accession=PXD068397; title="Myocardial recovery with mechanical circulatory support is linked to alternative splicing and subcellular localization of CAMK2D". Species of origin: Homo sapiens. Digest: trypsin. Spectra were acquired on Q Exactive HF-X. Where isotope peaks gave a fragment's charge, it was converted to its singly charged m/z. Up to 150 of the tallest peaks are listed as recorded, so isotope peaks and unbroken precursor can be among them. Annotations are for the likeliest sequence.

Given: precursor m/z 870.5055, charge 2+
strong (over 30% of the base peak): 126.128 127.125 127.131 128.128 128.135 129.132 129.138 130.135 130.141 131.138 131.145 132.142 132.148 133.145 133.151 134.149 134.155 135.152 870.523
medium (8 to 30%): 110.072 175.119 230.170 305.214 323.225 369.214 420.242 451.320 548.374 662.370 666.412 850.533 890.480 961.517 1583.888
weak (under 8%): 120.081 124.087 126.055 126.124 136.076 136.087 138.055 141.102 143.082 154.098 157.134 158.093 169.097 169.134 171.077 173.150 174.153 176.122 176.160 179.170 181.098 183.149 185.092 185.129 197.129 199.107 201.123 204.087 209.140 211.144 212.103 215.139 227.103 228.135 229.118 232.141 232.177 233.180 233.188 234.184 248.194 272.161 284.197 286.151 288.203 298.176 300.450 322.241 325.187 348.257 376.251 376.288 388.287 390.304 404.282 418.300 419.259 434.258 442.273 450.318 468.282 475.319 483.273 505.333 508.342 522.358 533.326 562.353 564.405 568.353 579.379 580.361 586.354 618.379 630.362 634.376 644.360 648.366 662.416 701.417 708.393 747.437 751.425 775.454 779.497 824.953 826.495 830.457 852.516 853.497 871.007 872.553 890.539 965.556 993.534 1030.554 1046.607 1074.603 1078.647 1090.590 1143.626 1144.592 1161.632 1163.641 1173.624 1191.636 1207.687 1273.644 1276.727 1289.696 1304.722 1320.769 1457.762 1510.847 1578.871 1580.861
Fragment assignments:
- tag reporter, 126.124
- tag reporter, 126.128
- tag reporter, 127.125
- tag reporter, 127.131
- tag reporter, 128.128
- tag reporter, 128.135
- tag reporter, 129.132
- tag reporter, 129.138
- tag reporter, 130.135
- tag reporter, 130.141
- tag reporter, 131.138
- tag reporter, 131.145
- tag reporter, 132.142
- tag reporter, 132.148
- tag reporter, 133.145
- tag reporter, 133.151
- tag reporter, 134.149
- tag reporter, 134.155
- tag reporter, 135.152
- internal ALS, 272.161
- whole tag, 305.214
- b1, 420.242
- y1, 451.320
- a2, 505.333
- b2, 533.326
- y2-NH3, 562.353
- y2, 579.379
- a3, 634.376
- b3-H2O, 644.360
- b3, 662.370
- y3, 666.412
- b4, 775.454
- y4, 779.497
- y5, 850.533
- b5, 890.480
- b6, 961.517
- y6, 965.556
- a7, 1046.607
- b7, 1074.603
- y7, 1078.647
- b8-H2O, 1143.626
- b8, 1161.632
- y8, 1207.687
- b9, 1289.696
- y9, 1320.769
Sequence: [+304.2071]-DIEIDALSQK[+304.2071]
Probability: 99%
Backbone bonds with an ion: 9 of 9
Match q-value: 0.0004
Taxon: Homo sapiens
Observed mass: 1738.996 Da
Residues the ladder does not order: none